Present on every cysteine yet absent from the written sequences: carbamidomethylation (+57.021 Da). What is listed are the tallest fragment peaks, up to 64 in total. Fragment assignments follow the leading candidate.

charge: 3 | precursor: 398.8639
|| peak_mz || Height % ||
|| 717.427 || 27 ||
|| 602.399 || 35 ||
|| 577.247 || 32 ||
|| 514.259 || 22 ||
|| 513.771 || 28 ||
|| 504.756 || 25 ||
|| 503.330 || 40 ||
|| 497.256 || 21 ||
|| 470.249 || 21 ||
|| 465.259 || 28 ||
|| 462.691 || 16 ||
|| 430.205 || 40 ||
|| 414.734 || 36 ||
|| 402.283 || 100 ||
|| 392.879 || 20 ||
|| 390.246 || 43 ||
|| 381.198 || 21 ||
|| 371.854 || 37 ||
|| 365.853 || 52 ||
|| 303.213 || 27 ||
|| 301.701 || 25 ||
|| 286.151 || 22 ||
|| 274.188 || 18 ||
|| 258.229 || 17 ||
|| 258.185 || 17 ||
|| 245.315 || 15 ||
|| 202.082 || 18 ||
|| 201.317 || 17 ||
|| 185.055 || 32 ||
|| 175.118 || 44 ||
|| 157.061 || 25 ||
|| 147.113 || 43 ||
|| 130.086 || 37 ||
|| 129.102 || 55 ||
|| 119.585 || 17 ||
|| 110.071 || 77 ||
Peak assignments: 147.113 y1 +K | 303.213 y2 +R | 402.283 y3 +V | 258.185 y4++ +I | 602.399 y5 +S | 301.701 y5++ | 717.427 y6 +D | 497.256 y8++ +M(ox)E | 202.082 b2 +SN | 129.102 y1-H2O | 130.086 y1-NH3 | 414.734 y7-H2O++ | 465.259 y8-CH4SO++ | 185.055 b2-NH3
Proposed peptides:
#1 SNM(ox)EDSIVRK 99%
Precursor error: -1.0 ppm | Intensity explained: 44% | Cleavages seen: 7 of 9 | Protein: Cullin-5 (Cul5, Q9D5V5) | Protein's organism: Mus musculus | Order not fixed by the main ion series: S1-N2, M3-E4

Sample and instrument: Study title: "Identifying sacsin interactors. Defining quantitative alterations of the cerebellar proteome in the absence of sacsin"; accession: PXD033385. Species in the dataset: Homo sapiens and Mus musculus. Proteins were cut into peptides with trypsin. Note that fragmentation was by HCD.